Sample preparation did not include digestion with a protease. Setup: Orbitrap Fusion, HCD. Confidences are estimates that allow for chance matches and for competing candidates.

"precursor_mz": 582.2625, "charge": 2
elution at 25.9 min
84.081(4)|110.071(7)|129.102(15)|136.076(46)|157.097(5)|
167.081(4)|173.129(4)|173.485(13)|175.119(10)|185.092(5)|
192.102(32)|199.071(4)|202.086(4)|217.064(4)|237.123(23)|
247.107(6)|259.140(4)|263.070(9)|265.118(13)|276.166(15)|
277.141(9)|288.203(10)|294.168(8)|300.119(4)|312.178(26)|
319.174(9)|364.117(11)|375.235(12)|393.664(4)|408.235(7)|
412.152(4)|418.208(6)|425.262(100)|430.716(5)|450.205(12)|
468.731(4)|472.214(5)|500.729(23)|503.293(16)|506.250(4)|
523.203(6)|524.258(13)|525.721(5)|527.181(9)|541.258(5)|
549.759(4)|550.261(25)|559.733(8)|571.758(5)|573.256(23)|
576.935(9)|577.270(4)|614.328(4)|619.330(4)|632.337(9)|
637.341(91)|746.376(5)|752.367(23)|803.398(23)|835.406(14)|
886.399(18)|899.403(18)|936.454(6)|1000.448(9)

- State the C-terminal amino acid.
  The residue is leucine or isoleucine (L/I).

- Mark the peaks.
  288.203 y2 +RL, 425.262 y3 +H, 637.341 y5 +PD, 319.174 y5++, 752.367 y6 +D, 899.403 y7 +M[+15.9949], 450.205 y7++, 1000.448 y8 +T, 500.729 y8++, 265.118 b2 +YT, 412.152 b3 +M[+15.9949], 527.181 b4 +D, 408.235 y3-NH3, 619.330 y5-H2O, 835.406 y7-CH4SO, 418.208 y7-CH4SO++, 936.454 y8-CH4SO, 468.731 y8-CH4SO++, 247.107 b2-H2O, 237.123 a2, 550.261 precursor-CH4SO++, 573.256 precursor-H2O++, 263.070 M[+15.9949]D internal, 294.168 HR internal, 364.117 TM[+15.9949]D internal, 506.250 PDHR internal, 110.071 Imm-H, 136.076 Imm-Y

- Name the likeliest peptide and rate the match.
  YTM[+15.9949]DPDHRL (confidence 0.99)

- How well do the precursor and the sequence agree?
  Expected m/z 582.2611; deviation +2.4 ppm.

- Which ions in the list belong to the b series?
  b2, b3 and b4.

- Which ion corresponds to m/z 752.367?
  m/z 752.367 is due to y6, that is, the last 6 residues (DPDHRL), charge 1+.